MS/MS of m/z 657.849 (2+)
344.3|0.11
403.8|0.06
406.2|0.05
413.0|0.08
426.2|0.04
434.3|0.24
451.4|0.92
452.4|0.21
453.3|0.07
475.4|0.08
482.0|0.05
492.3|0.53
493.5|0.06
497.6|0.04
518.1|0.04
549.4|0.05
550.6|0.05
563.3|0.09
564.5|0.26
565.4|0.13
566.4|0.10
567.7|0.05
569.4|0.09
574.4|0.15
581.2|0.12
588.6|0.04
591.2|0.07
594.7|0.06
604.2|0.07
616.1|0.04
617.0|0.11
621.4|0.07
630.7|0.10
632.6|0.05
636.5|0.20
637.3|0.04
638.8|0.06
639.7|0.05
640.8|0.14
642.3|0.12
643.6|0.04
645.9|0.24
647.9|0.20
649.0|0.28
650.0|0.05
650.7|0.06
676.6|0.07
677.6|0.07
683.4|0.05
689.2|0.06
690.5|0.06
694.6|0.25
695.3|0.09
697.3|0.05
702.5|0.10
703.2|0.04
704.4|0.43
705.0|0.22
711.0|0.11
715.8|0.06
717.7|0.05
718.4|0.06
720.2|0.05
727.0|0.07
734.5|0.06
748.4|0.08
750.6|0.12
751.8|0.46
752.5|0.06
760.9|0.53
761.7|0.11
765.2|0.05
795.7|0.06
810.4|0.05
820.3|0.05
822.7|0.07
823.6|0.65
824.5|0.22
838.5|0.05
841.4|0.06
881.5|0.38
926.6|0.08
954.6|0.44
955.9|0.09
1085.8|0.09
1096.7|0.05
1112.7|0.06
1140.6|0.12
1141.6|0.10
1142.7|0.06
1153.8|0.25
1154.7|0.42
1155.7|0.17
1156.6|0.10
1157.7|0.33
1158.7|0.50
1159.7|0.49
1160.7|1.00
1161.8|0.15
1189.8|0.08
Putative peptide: [TMTpro]-EFIEMWR
Conf.: 95%
Calculated monoisotopic mass: 1313.6763 Da
Explained intensity: 24%
Bond coverage: 6 of 6
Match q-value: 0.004
Organism: Homo sapiens
Peak assignments: {"b4": 823.6, "y3": 492.3, "b5": 954.6, "y6": 881.5, "p-H2O++": 649.0, "b3": 694.6, "b1": 434.3, "b4 M+1": 824.5, "b6": 1140.6, "y2-NH3": 344.3, "b6 M+1": 1141.6, "y3-NH3": 475.4, "a5": 926.6, "b3-H2O": 676.6, "y4": 621.4, "a6": 1112.7, "y5": 734.5}

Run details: The sample comes from Homo sapiens. The sample: strain: Ramos; material: cells. The sample was digested using trypsin. The fragments were produced by CID. Fragment tolerance: 0.5 m/z.